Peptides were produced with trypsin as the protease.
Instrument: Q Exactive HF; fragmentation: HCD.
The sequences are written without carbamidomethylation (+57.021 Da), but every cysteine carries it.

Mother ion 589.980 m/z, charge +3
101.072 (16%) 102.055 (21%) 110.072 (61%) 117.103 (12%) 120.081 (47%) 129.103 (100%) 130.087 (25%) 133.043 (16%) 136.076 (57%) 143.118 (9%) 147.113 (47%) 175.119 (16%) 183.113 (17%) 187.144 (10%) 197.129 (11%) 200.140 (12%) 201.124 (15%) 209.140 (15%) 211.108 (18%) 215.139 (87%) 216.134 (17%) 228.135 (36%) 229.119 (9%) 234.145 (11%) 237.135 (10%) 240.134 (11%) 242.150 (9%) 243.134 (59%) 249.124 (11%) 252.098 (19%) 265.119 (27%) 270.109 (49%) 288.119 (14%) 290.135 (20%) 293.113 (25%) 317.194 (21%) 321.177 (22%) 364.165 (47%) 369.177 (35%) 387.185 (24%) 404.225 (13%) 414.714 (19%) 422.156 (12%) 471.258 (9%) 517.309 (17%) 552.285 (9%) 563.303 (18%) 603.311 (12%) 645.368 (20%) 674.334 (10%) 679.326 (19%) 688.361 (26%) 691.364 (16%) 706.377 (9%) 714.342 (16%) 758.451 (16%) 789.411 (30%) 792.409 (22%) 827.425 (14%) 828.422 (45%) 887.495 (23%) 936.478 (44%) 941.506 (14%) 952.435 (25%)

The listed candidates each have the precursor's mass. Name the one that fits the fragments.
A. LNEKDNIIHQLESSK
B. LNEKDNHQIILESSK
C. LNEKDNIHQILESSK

The answer is A. Matched b and y ions: 13 for A, 8 for B and 11 for C.

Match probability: 99%
What each peak is: y1 at 147.11, y2 at 234.15, y3 at 321.18, y5 at 563.30, y6 at 691.36, y7 at 828.42, y7 2+ at 414.71, y8 at 941.51, y8 2+ at 471.26, y12 2+ at 706.38, y14 3+ at 552.29, b2 at 228.14, b6 at 714.34, b7 at 827.43, y1-H2O at 129.10, y1-NH3 at 130.09, y2-H2O at 216.13, y6-NH3 at 674.33, b2-NH3 at 211.11, a2 at 200.14, Q immonium at 101.07, E immonium at 102.06, H immonium at 110.07
Probably mixed in: YEELQITAGR (2+), giving y1 at 175.12, b2 at 293.11, y4 at 404.23, b3 at 422.16, y5 at 517.31, y6 at 645.37, y7 at 758.45, y8 at 887.50